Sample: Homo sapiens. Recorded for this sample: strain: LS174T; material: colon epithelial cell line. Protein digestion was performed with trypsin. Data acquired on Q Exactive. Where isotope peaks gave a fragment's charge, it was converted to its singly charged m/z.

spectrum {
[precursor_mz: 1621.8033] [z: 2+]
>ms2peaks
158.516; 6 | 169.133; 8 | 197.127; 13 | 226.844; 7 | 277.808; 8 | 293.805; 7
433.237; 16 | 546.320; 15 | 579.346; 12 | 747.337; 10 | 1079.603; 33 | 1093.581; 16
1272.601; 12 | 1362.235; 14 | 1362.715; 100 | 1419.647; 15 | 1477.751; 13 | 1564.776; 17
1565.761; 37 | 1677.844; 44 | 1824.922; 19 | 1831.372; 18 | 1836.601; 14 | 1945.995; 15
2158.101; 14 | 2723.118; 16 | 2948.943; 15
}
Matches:
* PVIEGPMYVTEMAFLSDPADGSLYILGTQK - 90%
Formula: C147H228N32O46S2
Monoisotopic mass: 3241.5927 Da
Precursor error: -0.2 ppm
Backbone bonds with an ion: 9 of 29
Protein: Serine/threonine-protein kinase/endoribonuclease IRE2 (ERN2, Q76MJ5)
Organism: Homo sapiens
Observed mass: 3241.592 Da
Termini: one end was not made by the enzyme
Peak labels:
- y4, 433.237
- y5 +L, 546.320
- y10, 1079.603
- y13 +PAD, 1362.715
- y14 +D, 1477.751
- y15 +S, 1564.776
- y16 +L, 1677.844
- y17 +F, 1824.922
- b2 +PV, 197.127
- a2, 169.133